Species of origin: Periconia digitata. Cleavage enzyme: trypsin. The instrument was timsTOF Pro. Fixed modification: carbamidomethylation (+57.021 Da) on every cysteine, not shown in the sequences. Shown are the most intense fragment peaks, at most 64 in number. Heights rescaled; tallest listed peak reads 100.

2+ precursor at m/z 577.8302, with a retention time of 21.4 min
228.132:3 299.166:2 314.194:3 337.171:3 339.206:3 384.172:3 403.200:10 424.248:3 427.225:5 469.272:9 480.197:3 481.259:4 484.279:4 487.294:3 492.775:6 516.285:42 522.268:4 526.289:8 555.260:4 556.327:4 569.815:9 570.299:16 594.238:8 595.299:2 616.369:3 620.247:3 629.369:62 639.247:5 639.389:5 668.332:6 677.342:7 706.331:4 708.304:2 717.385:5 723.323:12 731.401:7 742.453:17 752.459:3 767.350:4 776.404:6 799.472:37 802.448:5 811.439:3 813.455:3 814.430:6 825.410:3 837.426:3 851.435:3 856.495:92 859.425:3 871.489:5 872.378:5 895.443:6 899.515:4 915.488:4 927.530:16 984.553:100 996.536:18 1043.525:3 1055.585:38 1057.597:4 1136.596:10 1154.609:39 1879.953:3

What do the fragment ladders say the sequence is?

Neutral mass 1153.646 Da (precursor m/z 577.8302, 2+).

Here is the y series, read from the C-terminus and starting from water plus a proton (19.018):
y 403.200: +384.182 = a gap (residues unknown)
y 516.285: +113.085 = L/I
y 629.369: +113.084 = L/I
y 742.453: +113.084 = L/I
y 799.472: +57.019 = G
y 856.495: +57.023 = G
y 927.530: +71.035 = A
y 984.553: +57.023 = G
y 1055.585: +71.032 = A
From the final y ion to the full peptide (MH+): 99.07 = V

b fragments, read from the N-terminus, starting with one proton (1.007):
b 228.132: +227.125 = possibly A + R, or L/I + N, or Q + V (order not shown)
b 299.166: +71.034 = A
b 526.289: +227.123 = possibly A + R, or L/I + N, or Q + V (order not shown)
b 752.459: +226.170 = possibly L/I + L/I
End of the b ladder to MH+ - H2O: 384.18 = a gap (residues unknown)

So far the sequence reads VAGAGGLLL[gap 384.182], with masses in place of the unread parts. Mass does not tell L from I, so L stands for either.

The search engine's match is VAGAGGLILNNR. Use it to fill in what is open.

384.182 Da is NNR, whose residues add up to 384.187.
The whole peptide comes to 1153.657 Da, against 1153.646 measured.

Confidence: 0.99
Fragment assignments:
228.132: b3
299.166: b4
403.200: y3
492.775: y10^2+
516.285: y4
526.289: b7
629.369: y5
742.453: y6
752.459: b9
799.472: y7
856.495: y8
927.530: y9
984.553: y10
1055.585: y11